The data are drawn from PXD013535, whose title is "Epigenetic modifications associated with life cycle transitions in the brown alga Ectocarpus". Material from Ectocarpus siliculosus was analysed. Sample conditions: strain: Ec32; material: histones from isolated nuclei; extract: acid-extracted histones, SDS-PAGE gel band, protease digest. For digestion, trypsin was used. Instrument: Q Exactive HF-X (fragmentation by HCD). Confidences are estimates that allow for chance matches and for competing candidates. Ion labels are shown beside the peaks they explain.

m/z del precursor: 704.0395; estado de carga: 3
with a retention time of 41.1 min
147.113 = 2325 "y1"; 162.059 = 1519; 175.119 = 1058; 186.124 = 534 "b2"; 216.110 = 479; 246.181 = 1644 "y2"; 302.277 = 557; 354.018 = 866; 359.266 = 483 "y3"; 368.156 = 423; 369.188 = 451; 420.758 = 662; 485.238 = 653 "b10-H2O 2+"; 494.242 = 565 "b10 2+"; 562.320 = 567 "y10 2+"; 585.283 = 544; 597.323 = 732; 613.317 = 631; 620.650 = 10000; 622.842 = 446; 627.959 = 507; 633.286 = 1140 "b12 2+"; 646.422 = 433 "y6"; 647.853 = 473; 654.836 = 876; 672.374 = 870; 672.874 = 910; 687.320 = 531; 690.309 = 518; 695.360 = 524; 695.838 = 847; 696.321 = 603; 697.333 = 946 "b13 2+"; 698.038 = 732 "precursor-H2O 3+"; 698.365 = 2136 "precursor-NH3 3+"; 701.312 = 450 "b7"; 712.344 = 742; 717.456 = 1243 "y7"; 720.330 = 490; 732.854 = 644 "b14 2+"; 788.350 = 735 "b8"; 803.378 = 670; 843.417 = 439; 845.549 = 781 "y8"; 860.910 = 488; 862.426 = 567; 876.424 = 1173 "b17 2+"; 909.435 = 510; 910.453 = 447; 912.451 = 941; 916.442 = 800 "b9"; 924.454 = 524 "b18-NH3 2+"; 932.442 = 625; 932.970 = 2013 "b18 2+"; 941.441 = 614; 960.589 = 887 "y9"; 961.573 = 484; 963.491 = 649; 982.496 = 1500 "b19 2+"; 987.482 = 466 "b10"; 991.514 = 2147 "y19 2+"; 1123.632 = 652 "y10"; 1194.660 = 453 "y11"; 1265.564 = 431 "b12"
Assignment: KGGEEEASKAYDKASSILVK
P(correct): 99%
Other possibilities: nothing close
Share of listed intensity explained: 45%
Bonds covered: 13 of 19
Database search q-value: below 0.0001
From protein: Uncharacterized protein (Esi_0019_0008, D8LH43)
Residues: 215-234
Taxon: Ectocarpus siliculosus
Precursor neutral mass: 2109.097 Da
Order not shown by the fragments: G3-A7, S15-I17